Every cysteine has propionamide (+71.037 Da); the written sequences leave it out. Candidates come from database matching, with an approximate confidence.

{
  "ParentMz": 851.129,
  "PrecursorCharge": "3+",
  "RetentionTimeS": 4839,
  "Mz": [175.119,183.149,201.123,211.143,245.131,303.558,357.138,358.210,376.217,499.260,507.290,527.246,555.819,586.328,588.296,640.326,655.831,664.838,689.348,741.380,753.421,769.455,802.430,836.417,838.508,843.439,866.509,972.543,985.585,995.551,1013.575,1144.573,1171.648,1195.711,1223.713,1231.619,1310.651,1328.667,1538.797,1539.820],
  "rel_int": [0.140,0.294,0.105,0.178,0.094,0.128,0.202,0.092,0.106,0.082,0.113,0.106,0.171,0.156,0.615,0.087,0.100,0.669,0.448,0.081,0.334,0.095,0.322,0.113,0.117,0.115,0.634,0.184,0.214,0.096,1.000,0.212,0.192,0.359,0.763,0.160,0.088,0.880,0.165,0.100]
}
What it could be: {"ERPISLGIFPLPSGDGLLTPDTQK": "99%"}
Monoisotopic mass: 2550.3694 Da | Intensity explained: 87% | Cleavages seen: 12 of 23 | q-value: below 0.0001
Matched peaks: internal PI-CO = 183.15, internal IS = 201.12, internal PI = 211.14, internal PSGD = 357.14, y3-H2O = 358.21, y3 = 376.22, b9 2+ = 507.29, internal PSGDGL = 527.25, b10 2+ = 555.82, y5 = 588.30, y13-H2O 2+ = 655.83, y13 2+ = 664.84, y6 = 689.35, b7 = 753.42, y7 = 802.43, a8 = 838.51, y16 2+ = 843.44, b8 = 866.51, y9 = 972.54, a9 = 985.59, b9-H2O = 995.55, b9 = 1013.58, y11 = 1144.57, a11 = 1195.71, b11 = 1223.71, y12 = 1231.62, y13-H2O = 1310.65, y13 = 1328.67, y15 = 1538.80

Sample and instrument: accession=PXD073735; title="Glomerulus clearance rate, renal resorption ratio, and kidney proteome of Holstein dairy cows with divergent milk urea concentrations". In terms of species, the sample is from Bos taurus. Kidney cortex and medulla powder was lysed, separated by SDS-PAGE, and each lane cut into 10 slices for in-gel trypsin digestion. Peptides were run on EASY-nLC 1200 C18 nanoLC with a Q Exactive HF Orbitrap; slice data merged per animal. Sample details: strain: German Holstein; material: kidney cortex and medulla; medium: total mixed ration, 15% crude protein. The protease here was trypsin. Instrument of acquisition: Q Exactive HF.